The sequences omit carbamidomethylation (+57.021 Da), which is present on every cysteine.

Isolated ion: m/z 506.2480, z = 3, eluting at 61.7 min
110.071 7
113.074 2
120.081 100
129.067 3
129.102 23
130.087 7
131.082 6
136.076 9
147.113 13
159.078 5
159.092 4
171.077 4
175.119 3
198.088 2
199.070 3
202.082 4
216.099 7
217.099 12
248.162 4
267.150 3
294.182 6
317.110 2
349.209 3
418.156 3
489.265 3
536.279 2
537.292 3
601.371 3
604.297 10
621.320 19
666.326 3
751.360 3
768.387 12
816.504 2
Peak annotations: 147.113 [y1], 248.162 [y2], 349.209 [y3], 621.320 [y6], 768.387 [y7], 216.099 [b2], 418.156 [b4], 129.102 [y1-H2O], 130.087 [y1-NH3], 489.265 [y5-H2O], 604.297 [y6-NH3], 751.360 [y7-NH3], 198.088 [b2-H2O], 199.070 [b2-NH3], 131.082 [int GT-CO], 159.078 [int GT], 202.082 [int NS], 317.110 [int NSD], 120.081 [Imm-F]
Proposed peptides: {"TNSDLAFFNGTTTK": "confident, 99%"}
Modified residues: none; Chemical formula: C66H101N17O24; Calculated monoisotopic mass: 1515.7205 Da; Precursor error: +1.1 ppm; Matched intensity: 77%; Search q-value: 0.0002; Protein: ATP-dependent zinc metalloprotease FtsH (ftsH, A0AAX1K1F0); Protein positions: 81-94

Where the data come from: Species sampled: Streptococcus mutans serotype C. Conditions of this sample: material: cytoplasmic membrane; medium: Terleckyj defined medium; genotype: sfp deletion. The peptides come from proteins digested with trypsin. The instrument used was Q Exactive HF.